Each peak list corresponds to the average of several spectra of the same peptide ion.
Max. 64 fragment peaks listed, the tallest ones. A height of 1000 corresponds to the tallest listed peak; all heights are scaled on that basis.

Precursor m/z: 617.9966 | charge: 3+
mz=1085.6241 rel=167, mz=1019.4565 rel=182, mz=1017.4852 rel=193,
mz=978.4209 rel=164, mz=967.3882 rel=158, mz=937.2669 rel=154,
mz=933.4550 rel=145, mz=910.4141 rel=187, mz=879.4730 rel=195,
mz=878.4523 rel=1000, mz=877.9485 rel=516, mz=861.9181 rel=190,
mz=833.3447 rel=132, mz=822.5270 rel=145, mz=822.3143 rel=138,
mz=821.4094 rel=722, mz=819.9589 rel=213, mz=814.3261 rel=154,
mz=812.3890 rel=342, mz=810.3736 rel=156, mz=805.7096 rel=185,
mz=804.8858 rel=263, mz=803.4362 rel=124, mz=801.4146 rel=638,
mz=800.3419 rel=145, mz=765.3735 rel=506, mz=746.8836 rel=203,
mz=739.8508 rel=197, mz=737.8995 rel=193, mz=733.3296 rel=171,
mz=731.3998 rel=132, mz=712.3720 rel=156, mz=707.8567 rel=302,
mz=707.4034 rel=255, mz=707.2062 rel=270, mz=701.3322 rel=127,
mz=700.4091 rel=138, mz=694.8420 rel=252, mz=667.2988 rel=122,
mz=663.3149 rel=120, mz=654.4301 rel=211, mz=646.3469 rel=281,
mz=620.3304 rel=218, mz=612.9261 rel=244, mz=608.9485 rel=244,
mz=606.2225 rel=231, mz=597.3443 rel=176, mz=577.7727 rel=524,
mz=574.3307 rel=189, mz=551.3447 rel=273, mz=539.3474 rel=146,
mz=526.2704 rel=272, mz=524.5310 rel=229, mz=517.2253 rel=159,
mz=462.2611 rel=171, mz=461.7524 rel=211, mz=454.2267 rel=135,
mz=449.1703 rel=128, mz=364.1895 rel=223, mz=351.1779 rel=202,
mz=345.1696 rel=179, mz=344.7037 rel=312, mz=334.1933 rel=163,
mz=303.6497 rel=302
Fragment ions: 801.4146 is y7, 1017.4852 is y9 +SE, 577.7727 is y10++ +H, 821.4094 is y14++, 877.9485 is y15++ +L, 551.3447 is b5, 461.7524 is b8++ +FHS, 526.2704 is b9++ +E, 694.8420 is b13-H2O++, 462.2611 is b8++ iso1, 878.4523 is y15++ iso1
Interpretation: PLLNLFHSEPGNSLWK (firm, 99%)
PTMs: none | Molecular formula: C87H130N22O23 | Share of listed intensity explained: 31% | Bonds covered: 7 of 15

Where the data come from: Sample species: Zea mays. Fragmented using CID.